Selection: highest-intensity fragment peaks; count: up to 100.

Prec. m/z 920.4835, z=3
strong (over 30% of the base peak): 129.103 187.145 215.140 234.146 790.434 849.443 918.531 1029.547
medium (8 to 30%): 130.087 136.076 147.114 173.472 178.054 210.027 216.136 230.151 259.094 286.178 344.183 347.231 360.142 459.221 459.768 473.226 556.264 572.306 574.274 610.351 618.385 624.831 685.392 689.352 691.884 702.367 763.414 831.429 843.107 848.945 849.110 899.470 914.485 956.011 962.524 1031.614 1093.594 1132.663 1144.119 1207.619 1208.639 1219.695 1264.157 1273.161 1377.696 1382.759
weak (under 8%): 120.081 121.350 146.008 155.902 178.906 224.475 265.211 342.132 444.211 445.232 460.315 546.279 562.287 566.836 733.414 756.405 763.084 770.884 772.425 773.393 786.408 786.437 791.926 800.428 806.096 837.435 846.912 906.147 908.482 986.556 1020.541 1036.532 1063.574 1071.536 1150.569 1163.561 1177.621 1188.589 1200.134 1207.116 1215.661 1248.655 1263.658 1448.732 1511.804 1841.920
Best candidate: TIEETKFLTNAEYSTIKGDSALISK [99%]
Mods: none
Explained intensity: 82%
Observed mass: 2758.429 Da
Residues whose order the peaks leave open: T1-I2, S20-A21
Interpreted peaks: y(1) = 147.11, y(2) = 234.15, y(3) = 347.23, y(4) = 460.32, y(6) = 618.39, y(7) = 733.41, y(8) = 790.43, y(9) = 918.53, y(9) 2+ = 459.77, y(10) = 1031.61, y(11) = 1132.66, y(11) 2+ = 566.84, y(12) = 1219.70, y(12) 2+ = 610.35, y(13) = 1382.76, y(13) 2+ = 691.88, y(14) = 1511.80, y(14) 2+ = 756.41, y(15) 2+ = 791.93, y(16) 2+ = 848.95, y(17) 2+ = 899.47, y(18) 2+ = 956.01, y(19) 2+ = 1029.55, y(20) 2+ = 1093.59, y(21) 2+ = 1144.12, y(22) 2+ = 1208.64, y(22) 3+ = 806.10, y(23) 2+ = 1273.16, y(23) 3+ = 849.11, b(2) = 215.14, b(3) = 344.18, b(4) = 473.23, b(5) = 574.27, b(6) = 702.37, b(7) = 849.44, b(8) = 962.52, b(9) = 1063.57, b(10) = 1177.62, b(11) = 1248.66, b(11) 2+ = 624.83, b(12) = 1377.70, b(12) 2+ = 689.35, b(13) 2+ = 770.88, b(16) = 1841.92, b(19) 2+ = 1071.54, b(21) 2+ = 1150.57, b(22) 2+ = 1207.12, b(23) 2+ = 1263.66, y(1)-H2O = 129.10, y(1)-NH3 = 130.09, y(2)-H2O = 216.14, y(8)-H2O = 772.43, y(19)-H2O 2+ = 1020.54, y(22)-NH3 2+ = 1200.13, y(23)-H2O 2+ = 1264.16, b(5)-H2O = 556.26, b(7)-H2O = 831.43, a(2) = 187.15, a(4) = 445.23, a(5) = 546.28, precursor-H2O 3+ = 914.49, internal TK = 230.15, internal EE = 259.09, internal EET-H2O = 342.13, internal EET = 360.14, F immonium = 120.08, Y immonium = 136.08, b(22) 2+ iso1 = 1207.62

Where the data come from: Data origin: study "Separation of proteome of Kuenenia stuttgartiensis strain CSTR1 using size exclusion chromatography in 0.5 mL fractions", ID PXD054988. Biological source: Candidatus Kuenenia stuttgartensis. The sample: run type: fraction series; strain: CSTR1; material: cell extract; extract: size exclusion fraction F3 (0.5 mL); fraction: F3. The enzyme used for digestion was trypsin. MS instrument: Orbitrap Fusion | fragmentation: HCD.